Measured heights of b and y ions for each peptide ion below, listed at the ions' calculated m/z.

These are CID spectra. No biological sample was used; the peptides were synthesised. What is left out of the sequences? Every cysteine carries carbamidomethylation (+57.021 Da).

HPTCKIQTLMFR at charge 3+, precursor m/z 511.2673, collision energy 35
161.5973 1 y2++
175.1190 5 y1
227.1176 6 y3++
235.1190 42 b2
322.1874 5 y2
334.1834 3 y5++
336.1666 1 b3
369.1918 5 b6++
398.2127 11 y6++
453.2278 17 y3
454.7548 11 y7++
483.7449 44 b8++
518.8022 5 y8++
566.3119 20 y4
598.8176 4 y9++
605.8072 8 b10++
624.2922 6 b5
649.3414 100 y10++
667.3596 7 y5
679.3414 8 b11++
697.8678 44 y11++
737.3763 5 b6
795.4182 13 y6
865.4349 2 b7
908.5023 2 y7
1036.5972 1 y8
1079.5667 1 b9

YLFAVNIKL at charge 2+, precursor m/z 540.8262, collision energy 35
244.1656 1 y4++
260.1969 8 y2
277.1547 38 b2
329.2183 1 y6++
373.2809 2 y3
402.7525 7 y7++
424.2231 10 b3
459.2946 1 y8++
475.2789 23 b8++
487.3239 10 y4
495.2602 9 b4
586.3923 12 y5
594.3286 12 b5
657.4294 22 y6
708.3715 2 b6
804.4978 100 y7
821.4556 14 b7
917.5818 2 y8
949.5505 9 b8

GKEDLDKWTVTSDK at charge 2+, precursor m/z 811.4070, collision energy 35
262.1397 11 y2
315.1663 11 b3
349.1718 22 y3
430.1932 23 b4
450.2195 61 y4
482.7585 3 y8++
537.2667 3 b9++
540.2720 1 y9++
543.2773 21 b5
549.2878 28 y5
586.8010 7 b10++
596.8140 7 y10++
637.3248 10 b11++
650.3356 69 y6
654.3275 17 y11++
658.3043 76 b6
680.8408 4 b12++
718.8488 53 y12++
738.3542 77 b13++
782.8963 13 y13++
786.3992 52 b7
836.4149 91 y7
964.5098 100 y8
972.4785 35 b8
1073.5262 25 b9
1079.5367 59 y9
1172.5946 72 b10
1192.6208 39 y10
1273.6423 32 b11
1307.6478 43 y11
1360.6743 15 b12
1436.6903 13 y12
1475.7013 27 b13

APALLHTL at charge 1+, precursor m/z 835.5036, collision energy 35
240.1343 1 b3
353.2183 5 b4
370.2085 29 y3
466.3024 13 b5
483.2926 8 y4
596.3766 31 y5
603.3613 100 b6
667.4138 18 y6
704.4090 86 b7
764.4665 3 y7